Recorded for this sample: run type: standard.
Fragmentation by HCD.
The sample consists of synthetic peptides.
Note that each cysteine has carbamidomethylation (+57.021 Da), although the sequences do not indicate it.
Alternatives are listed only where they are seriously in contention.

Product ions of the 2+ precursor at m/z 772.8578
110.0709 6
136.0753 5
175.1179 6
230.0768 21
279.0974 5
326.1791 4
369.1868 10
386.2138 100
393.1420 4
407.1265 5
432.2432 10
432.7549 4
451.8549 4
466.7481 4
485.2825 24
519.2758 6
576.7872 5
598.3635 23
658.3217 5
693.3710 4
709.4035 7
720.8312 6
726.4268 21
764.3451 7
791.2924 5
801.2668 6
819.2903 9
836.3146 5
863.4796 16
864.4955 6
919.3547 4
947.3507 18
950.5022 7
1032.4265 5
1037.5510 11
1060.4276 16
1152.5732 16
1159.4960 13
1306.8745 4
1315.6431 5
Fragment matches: y(1) +R = 175.1179, y(4) +PGG = 386.2138, y(5) +V = 485.2825, y(6) +I = 598.3635, y(7) +Q = 726.4268, y(8) +H = 863.4796, y(8) 2+ = 432.2432, y(9) +S = 950.5022, y(10) +S = 1037.5510, y(10) 2+ = 519.2758, y(11) +D = 1152.5732, y(11) 2+ = 576.7872, y(12) +Y = 1315.6431, y(12) 2+ = 658.3217, b(2) +DN = 230.0768, b(3) +Y = 393.1420, b(7) = 819.2903, b(8) +Q = 947.3507, b(9) +I = 1060.4276, b(10) +V = 1159.4960, y(4)-NH3 = 369.1868, y(7)-NH3 = 709.4035, y(9)-H2O 2+ = 466.7481, b(7)-H2O = 801.2668, a(7) = 791.2924, a(8) = 919.3547, prec-NH3 2+ = 764.3451, int YD = 279.0974, immonium H = 110.0709, immonium Y = 136.0753
Candidate sequences:
#1 DNYDSSHQIVPGGR - 0.99
Modified residues: none
Monoisotopic mass: 1543.7015 Da
Backbone bonds with an ion: 10 of 13
Measured neutral mass: 1543.701 Da